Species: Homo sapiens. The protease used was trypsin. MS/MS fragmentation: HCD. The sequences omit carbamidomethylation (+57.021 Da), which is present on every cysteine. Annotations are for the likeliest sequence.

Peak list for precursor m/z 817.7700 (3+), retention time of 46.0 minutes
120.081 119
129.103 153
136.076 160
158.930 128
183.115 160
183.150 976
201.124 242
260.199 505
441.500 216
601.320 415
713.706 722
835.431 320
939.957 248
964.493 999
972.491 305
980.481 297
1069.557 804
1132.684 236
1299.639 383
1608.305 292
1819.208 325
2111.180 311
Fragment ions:
- y1-H2O, 129.103
- imm(Y), 136.076
- b2-H2O, 183.115
- b2, 201.124
- y2, 260.199
- y5, 601.320
- y7, 835.431
- y16++, 964.493
- y8, 972.491
- y18++, 1069.557
Matches:
- LSIPITSNTLIYYHPHPEDIK	0.90
Mods: none; Calculated mass: 2450.2846 Da; Precursor mass error: +1.5 ppm; Neutral mass: 2450.288 Da